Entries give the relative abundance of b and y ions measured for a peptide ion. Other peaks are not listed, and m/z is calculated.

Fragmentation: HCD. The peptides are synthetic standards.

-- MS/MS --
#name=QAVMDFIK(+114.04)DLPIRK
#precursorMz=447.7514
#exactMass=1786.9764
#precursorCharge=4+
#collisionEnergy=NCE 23
m/z & relative abundance & Annotation \\
147.113 & 1 & y1 \\
200.103 & 5 & b2 \\
257.179 & 26 & y4²⁺ \\
299.171 & 8 & b3 \\
303.214 & 2 & y2 \\
313.721 & 56 & y5²⁺ \\
328.538 & 14 & y7³⁺ \\
366.233 & 19 & y8³⁺ \\
371.235 & 10 & y6²⁺ \\
415.256 & 63 & y9³⁺ \\
416.298 & 5 & y3 \\
430.212 & 4 & b4 \\
453.598 & 34 & y10³⁺ \\
492.303 & 100 & y7²⁺ \\
497.278 & 64 & y11³⁺ \\
513.351 & 53 & y4 \\
530.301 & 23 & y12³⁺ \\
545.239 & 17 & b5 \\
548.846 & 71 & y8²⁺ \\
553.980 & 3 & y13³⁺ \\
581.782 & 6 & b9²⁺ \\
622.380 & 37 & y9²⁺ \\
626.435 & 5 & y5 \\
638.324 & 1 & b10²⁺ \\
679.893 & 65 & y10²⁺ \\
692.307 & 11 & b6 \\
741.462 & 5 & y6 \\
745.413 & 32 & y11²⁺ \\
794.948 & 2 & y12²⁺ \\
805.391 & 2 & b7 \\

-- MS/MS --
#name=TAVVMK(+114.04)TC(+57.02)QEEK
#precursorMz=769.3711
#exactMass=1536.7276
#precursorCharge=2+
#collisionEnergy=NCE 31
m/z & relative abundance & Annotation \\
147.113 & 10 & y1 \\
173.092 & 80 & b2 \\
272.160 & 100 & b3 \\
276.155 & 9 & y2 \\
371.229 & 29 & b4 \\
405.198 & 6 & y3 \\
502.269 & 5 & b5 \\
518.740 & 11 & y7²⁺ \\
533.257 & 9 & y4 \\
584.260 & 33 & y8²⁺ \\
633.794 & 30 & y9²⁺ \\
683.329 & 16 & y10²⁺ \\
693.287 & 25 & y5 \\
718.847 & 2 & y11²⁺ \\
744.407 & 7 & b6 \\
794.335 & 67 & y6 \\
1036.473 & 63 & y7 \\
1167.513 & 92 & y8 \\
1266.582 & 53 & y9 \\
1365.650 & 9 & y10 \\

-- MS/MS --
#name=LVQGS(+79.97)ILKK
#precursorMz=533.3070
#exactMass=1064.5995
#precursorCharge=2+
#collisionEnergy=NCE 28
m/z & relative abundance & Annotation \\
147.113 & 49 & y1 \\
213.160 & 100 & b2 \\
275.208 & 23 & y2 \\
427.231 & 43 & y7²⁺ \\
476.765 & 51 & y8²⁺ \\
725.396 & 42 & y6 \\
853.454 & 52 & y7 \\

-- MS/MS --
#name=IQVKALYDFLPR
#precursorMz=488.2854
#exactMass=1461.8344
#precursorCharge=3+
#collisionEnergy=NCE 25
m/z & relative abundance & Annotation \\
175.119 & 5 & y1 \\
193.132 & 2 & y3²⁺ \\
242.150 & 43 & b2 \\
266.666 & 7 & y4²⁺ \\
272.172 & 49 & y2 \\
324.179 & 3 & y5²⁺ \\
327.221 & 3 & b6²⁺ \\
341.218 & 11 & b3 \\
385.256 & 37 & y3 \\
405.711 & 5 & y6²⁺ \\
408.753 & 3 & b7²⁺ \\
466.266 & 13 & b8²⁺ \\
469.313 & 2 & b4 \\
532.324 & 56 & y4 \\
539.800 & 4 & b9²⁺ \\
540.350 & 8 & b5 \\
561.819 & 24 & y9²⁺ \\
611.353 & 100 & y10²⁺ \\
647.351 & 67 & y5 \\
653.434 & 21 & b6 \\
675.382 & 50 & y11²⁺ \\
810.414 & 23 & y6 \\
816.498 & 5 & b7 \\
923.499 & 9 & y7 \\
931.525 & 14 & b8 \\
994.536 & 20 & y8 \\
1078.593 & 7 & b9 \\
1122.631 & 3 & y9 \\

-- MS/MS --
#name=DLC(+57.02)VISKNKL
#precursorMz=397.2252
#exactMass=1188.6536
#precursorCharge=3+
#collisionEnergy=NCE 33
m/z & relative abundance & Annotation \\
132.102 & 48 & y1 \\
229.118 & 22 & b2 \\
260.197 & 43 & y2 \\
295.187 & 13 & y5²⁺ \\
351.729 & 13 & y6²⁺ \\
374.240 & 39 & y3 \\
389.149 & 13 & b3 \\
401.263 & 13 & y7²⁺ \\
481.279 & 39 & y8²⁺ \\
502.335 & 91 & y4 \\
589.367 & 100 & y5 \\
702.451 & 83 & y6 \\
801.519 & 9 & y7 \\

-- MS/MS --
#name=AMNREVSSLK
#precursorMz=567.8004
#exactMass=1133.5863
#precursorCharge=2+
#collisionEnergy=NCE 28
m/z & relative abundance & Annotation \\
147.113 & 72 & y1 \\
203.085 & 5 & b2 \\
260.197 & 21 & y2 \\
347.229 & 12 & y3 \\
351.174 & 2 & b6²⁺ \\
394.690 & 4 & b7²⁺ \\
434.261 & 19 & y4 \\
438.206 & 6 & b8²⁺ \\
466.762 & 4 & y8²⁺ \\
473.229 & 3 & b4 \\
532.282 & 8 & y9²⁺ \\
533.329 & 8 & y5 \\
602.271 & 14 & b5 \\
662.372 & 5 & y6 \\
701.340 & 22 & b6 \\
788.372 & 22 & b7 \\
818.473 & 2 & y7 \\
875.404 & 81 & b8 \\
932.516 & 9 & y8 \\
988.488 & 100 & b9 \\

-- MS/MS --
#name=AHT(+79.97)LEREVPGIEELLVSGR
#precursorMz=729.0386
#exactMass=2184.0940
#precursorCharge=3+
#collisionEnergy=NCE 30
m/z & relative abundance & Annotation \\
209.103 & 66 & b2 \\
319.172 & 33 & y3 \\
418.241 & 62 & y4 \\
459.197 & 46 & b7²⁺ \\
508.732 & 83 & b8²⁺ \\
531.325 & 65 & y5 \\
585.330 & 100 & y11²⁺ \\
642.311 & 23 & b11²⁺ \\
644.409 & 50 & y6 \\
706.832 & 28 & b12²⁺ \\
771.353 & 60 & b13²⁺ \\
773.452 & 38 & y7 \\
827.895 & 30 & b14²⁺ \\
841.957 & 24 & y15²⁺ \\
884.438 & 12 & b15²⁺ \\
898.499 & 22 & y16²⁺ \\
902.494 & 69 & y8 \\
977.488 & 8 & b17²⁺ \\
1016.456 & 65 & b8 \\
1072.600 & 24 & y10 \\
1169.652 & 73 & y11 \\

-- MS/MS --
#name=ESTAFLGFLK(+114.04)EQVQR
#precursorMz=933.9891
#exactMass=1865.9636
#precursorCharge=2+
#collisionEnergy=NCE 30
m/z & relative abundance & Annotation \\
175.119 & 9 & y1 \\
217.082 & 1 & b2 \\
303.178 & 10 & y2 \\
318.130 & 7 & b3 \\
389.167 & 15 & b4 \\
402.246 & 8 & y3 \\
530.305 & 14 & y4 \\
536.235 & 12 & b5 \\
581.322 & 1 & y8²⁺ \\
609.833 & 4 & y9²⁺ \\
649.319 & 4 & b6 \\
659.347 & 22 & y5 \\
666.375 & 6 & y10²⁺ \\
706.341 & 3 & b7 \\
739.909 & 8 & y11²⁺ \\
775.428 & 4 & y12²⁺ \\
825.952 & 2 & y13²⁺ \\
853.409 & 3 & b8 \\
869.468 & 1 & y14²⁺ \\
901.485 & 30 & y6 \\
1014.569 & 30 & y7 \\
1161.637 & 24 & y8 \\
1208.631 & 2 & b10 \\
1218.659 & 100 & y9 \\
1331.743 & 35 & y10 \\
1478.811 & 14 & y11 \\
1549.849 & 3 & y12 \\

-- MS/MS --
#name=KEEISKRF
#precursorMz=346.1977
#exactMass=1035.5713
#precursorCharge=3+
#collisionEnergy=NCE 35
m/z & relative abundance & Annotation \\
166.086 & 13 & y1 \\
225.645 & 2 & y3²⁺ \\
258.145 & 3 & b2 \\
269.161 & 14 & y4²⁺ \\
322.187 & 49 & y2 \\
325.703 & 11 & y5²⁺ \\
387.187 & 23 & b3 \\
450.282 & 36 & y3 \\
454.745 & 16 & y7²⁺ \\
537.314 & 100 & y4 \\
650.398 & 30 & y5 \\
779.441 & 4 & y6 \\

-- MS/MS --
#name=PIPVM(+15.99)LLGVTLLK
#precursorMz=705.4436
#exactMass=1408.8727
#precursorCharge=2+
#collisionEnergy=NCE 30
m/z & relative abundance & Annotation \\
147.113 & 3 & y1 \\
211.144 & 11 & b2 \\
260.197 & 3 & y2 \\
373.281 & 1 & y3 \\
474.329 & 3 & y4 \\
502.315 & 2 & y9²⁺ \\
551.849 & 2 & y10²⁺ \\
573.397 & 1 & y5 \\
600.375 & 100 & y11²⁺ \\
630.419 & 10 & y6 \\
656.917 & 4 & y12²⁺ \\
743.503 & 7 & y7 \\
856.587 & 6 & y8 \\
1003.622 & 12 & y9 \\
1102.690 & 3 & y10 \\
1199.743 & 18 & y11 \\

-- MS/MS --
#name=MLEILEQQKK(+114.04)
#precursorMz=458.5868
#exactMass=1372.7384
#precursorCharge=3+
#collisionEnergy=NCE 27
m/z & relative abundance & Annotation \\
245.132 & 100 & b2 \\
261.156 & 29 & y1 \\
323.188 & 8 & y4²⁺ \\
374.174 & 66 & b3 \\
387.709 & 7 & y5²⁺ \\
389.251 & 28 & y2 \\
444.251 & 44 & y6²⁺ \\
487.258 & 37 & b4 \\
500.793 & 34 & y7²⁺ \\
517.309 & 34 & y3 \\
557.302 & 5 & b9²⁺ \\
565.314 & 45 & y8²⁺ \\
600.343 & 16 & b5 \\
621.856 & 33 & y9²⁺ \\
645.368 & 54 & y4 \\
729.385 & 6 & b6 \\
774.410 & 84 & y5 \\
887.495 & 78 & y6 \\
1000.579 & 14 & y7 \\
1129.621 & 3 & y8 \\